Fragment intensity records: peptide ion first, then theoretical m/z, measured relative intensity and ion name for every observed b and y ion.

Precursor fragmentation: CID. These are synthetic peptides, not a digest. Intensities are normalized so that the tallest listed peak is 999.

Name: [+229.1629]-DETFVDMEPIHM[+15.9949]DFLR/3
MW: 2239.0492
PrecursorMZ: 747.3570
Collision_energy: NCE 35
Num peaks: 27
345.197 28 b1
417.700 139 y6^2
435.271 222 y3
474.240 55 b2
522.768 611 y8^2
550.298 83 y4
575.287 83 b3
652.810 361 y10^2
697.334 389 y5
710.323 83 y11^2
722.356 361 b4
772.369 139 b11^2
821.424 222 b5
834.393 222 y6
845.886 55 b12^2
883.916 55 y14^2
903.400 278 b13^2
936.451 999 b6
947.477 55 y7
948.437 55 y15^2
976.934 28 b14^2
1033.476 111 b15^2
1044.530 555 y8
1067.492 139 b7
1173.572 28 y9
1196.534 472 b8
1406.671 55 b10

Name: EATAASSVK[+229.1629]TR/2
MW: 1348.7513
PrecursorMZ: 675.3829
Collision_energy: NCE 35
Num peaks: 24
201.087 15 b2
276.167 45 y2
302.135 45 b3
373.172 30 b4
410.266 76 y5^2
444.209 45 b5
453.782 151 y6^2
489.301 121 y7^2
524.819 288 y8^2
531.241 30 b6
575.343 590 y9^2
588.327 76 b10^2
610.862 999 y10^2
618.273 76 b7
633.424 242 y3
717.341 45 b8
732.493 121 y4
819.525 227 y5
906.557 484 y6
977.594 348 y7
1048.631 166 y8
1074.599 61 b9
1149.679 76 y9
1175.647 272 b10

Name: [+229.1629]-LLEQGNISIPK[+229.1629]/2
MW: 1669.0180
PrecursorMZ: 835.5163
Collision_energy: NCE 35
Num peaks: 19
343.254 90 b1
376.276 90 y1
456.338 90 b2
473.328 999 y2
585.381 170 b3
586.413 100 y3
673.445 150 y4
713.440 130 b4
770.461 50 b5
786.529 60 y5
884.504 170 b6
900.572 30 y6
957.593 100 y7
997.588 210 b7
1084.620 220 b8
1085.652 160 y8
1197.704 280 b9
1214.694 60 y9
1327.778 50 y10

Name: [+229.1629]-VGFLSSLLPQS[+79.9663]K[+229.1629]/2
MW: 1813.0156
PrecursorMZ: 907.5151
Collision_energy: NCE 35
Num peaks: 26
329.239 40 b1
376.276 250 y1
386.260 40 b2
533.328 90 b3
541.296 20 y7^2
543.274 40 y2
584.812 20 y8^2
641.354 10 y9^2
646.413 170 b4
671.333 240 y3
714.889 50 y10^2
733.445 140 b5
743.399 40 y11^2
768.385 509 y4
820.477 150 b6
881.469 200 y5
933.561 310 b7
994.554 50 y6
1046.645 999 b8
1081.586 60 y7
1143.698 30 b9
1168.618 70 y8
1271.756 80 b10
1281.702 40 y9
1438.754 40 b11
1485.792 40 y11

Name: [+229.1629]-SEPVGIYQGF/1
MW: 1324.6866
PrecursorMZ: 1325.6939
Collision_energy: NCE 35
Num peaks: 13
446.245 280 b2
514.230 20 y4
543.298 90 b3
642.366 380 b4
684.335 20 y6
699.387 619 b5
783.404 10 y7
812.472 889 b6
880.456 500 y8
975.535 659 b7
1009.499 50 y9
1103.593 999 b8
1160.615 440 b9

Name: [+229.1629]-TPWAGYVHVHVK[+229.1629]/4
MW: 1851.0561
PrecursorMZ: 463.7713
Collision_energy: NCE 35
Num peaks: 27
238.176 10 y2^2
306.705 30 y3^2
316.538 40 y6^3
331.218 80 b1
356.239 30 y4^2
370.892 90 y7^3
376.276 100 y1
389.899 430 y8^3
424.769 110 y5^2
428.271 30 b2
474.303 270 y6^2
475.344 60 y2
492.936 30 b11^3
507.956 10 y11^3
555.835 180 y7^2
571.303 60 b8^2
584.345 999 y8^2
612.403 60 y3
614.350 280 b3
619.864 709 y9^2
620.837 120 b9^2
685.387 100 b4
689.367 50 b10^2
711.471 20 y4
712.904 20 y10^2
742.409 90 b5
905.472 10 b6

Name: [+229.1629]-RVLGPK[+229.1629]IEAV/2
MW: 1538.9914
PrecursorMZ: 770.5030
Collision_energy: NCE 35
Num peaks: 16
376.753 10 b5^2
386.271 110 b1
485.340 40 b2
555.382 220 b6^2
598.424 170 b3
611.924 280 b7^2
655.445 90 b4
676.445 999 b8^2
711.964 330 b9^2
752.498 80 b5
788.508 10 y5
885.561 80 y6
942.582 180 y7
1055.666 110 y8
1154.735 170 y9
1222.840 10 b7

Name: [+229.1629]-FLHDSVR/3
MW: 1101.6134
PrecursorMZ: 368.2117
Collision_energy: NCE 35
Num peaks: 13
175.119 60 y1
274.187 30 y2
307.156 270 y5^2
314.194 490 b3^2
361.219 270 y3
371.708 30 b4^2
377.239 130 b1
415.224 90 b5^2
464.758 30 b6^2
476.246 999 y4
490.323 999 b2
613.305 40 y5
627.382 10 b3

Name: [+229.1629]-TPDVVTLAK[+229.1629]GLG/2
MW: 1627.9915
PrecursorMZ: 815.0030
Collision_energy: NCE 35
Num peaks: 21
331.218 366 b1
543.298 799 b3
543.858 233 y9^2
601.371 33 y10^2
603.403 200 y4
642.366 266 b4
649.898 67 y11^2
674.440 266 y5
692.434 832 b9^2
720.945 400 b10^2
741.434 400 b5
777.487 999 b11^2
787.524 832 y6
842.482 100 b6
888.572 233 y7
955.566 100 b7
987.640 233 y8
1026.603 133 b8
1086.708 699 y9
1201.735 33 y10
1298.788 699 y11

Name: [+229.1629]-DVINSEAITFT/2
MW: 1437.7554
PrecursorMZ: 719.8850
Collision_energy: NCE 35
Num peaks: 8
267.134 182 y2
345.197 91 b1
368.182 182 y3
481.266 91 y4
887.467 272 b6
958.504 272 b7
1071.588 999 b8
1172.636 272 b9

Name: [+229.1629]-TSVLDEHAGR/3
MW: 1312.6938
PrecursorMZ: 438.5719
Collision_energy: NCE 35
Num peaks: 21
175.119 92 y1
220.622 581 y4^2
232.140 326 y2
285.143 601 y5^2
303.178 836 y3
331.218 20 b1
342.657 296 y6^2
399.199 245 y7^2
418.250 245 b2
448.733 10 y8^2
492.249 194 y9^2
506.269 428 b7^2
517.318 734 b3
541.788 92 b8^2
569.279 194 y5
570.298 143 b9^2
630.402 265 b4
684.306 336 y6
745.429 999 b5
797.390 41 y7
874.472 245 b6

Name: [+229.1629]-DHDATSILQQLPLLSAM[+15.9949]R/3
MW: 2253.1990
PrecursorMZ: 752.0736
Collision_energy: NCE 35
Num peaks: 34
385.188 10 b5^2
393.191 20 y3
402.226 30 y7^2
428.704 20 b6^2
480.223 110 y4
482.256 10 b2
485.246 50 b7^2
522.797 20 y9^2
541.788 90 b8^2
586.826 40 y10^2
593.308 40 y5
597.283 40 b3
605.817 110 b9^2
643.368 40 y11^2
668.320 60 b4
669.846 500 b10^2
699.911 60 y12^2
706.392 70 y6
726.388 999 b11^2
743.427 80 y13^2
803.444 599 y7
829.469 20 y15^2
831.457 60 b13^2
856.400 20 b6
886.982 20 y16^2
887.999 210 b14^2
916.528 110 y8
931.515 30 b15^2
969.484 40 b7
1040.551 30 b17^2
1044.587 60 y9
1082.568 30 b8
1172.646 30 y10
1210.627 20 b9

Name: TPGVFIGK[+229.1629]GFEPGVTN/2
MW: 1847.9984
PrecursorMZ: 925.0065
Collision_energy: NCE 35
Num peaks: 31
355.198 50 b4
487.251 500 y5
502.266 20 b5
515.318 30 b8^2
543.829 30 b9^2
589.324 10 y9^2
615.350 70 b6
616.294 60 y6
617.835 40 y10^2
672.372 80 b7
674.377 30 y11^2
681.885 200 b11^2
730.411 40 b12^2
747.911 80 y12^2
758.922 100 b13^2
763.362 40 y7
797.446 40 y13^2
808.456 569 b14^2
820.384 60 y8
825.956 90 y14^2
858.980 659 b15^2
874.483 160 y15^2
1029.629 240 b8
1086.651 80 b9
1177.641 60 y9
1233.719 200 b10
1234.663 340 y10
1347.747 70 y11
1362.762 999 b11
1494.815 70 y12
1615.905 20 b14

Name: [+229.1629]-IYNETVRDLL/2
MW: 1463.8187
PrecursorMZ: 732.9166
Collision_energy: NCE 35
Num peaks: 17
343.254 120 b1
506.318 60 b2
516.314 30 y4
553.314 180 b7^2
561.793 30 y9^2
610.827 999 b8^2
615.382 30 y5
620.361 90 b3
667.369 210 b9^2
716.430 160 y6
749.403 170 b4
845.473 40 y7
850.451 110 b5
949.519 80 b6
959.516 90 y8
1105.620 10 b7
1122.579 320 y9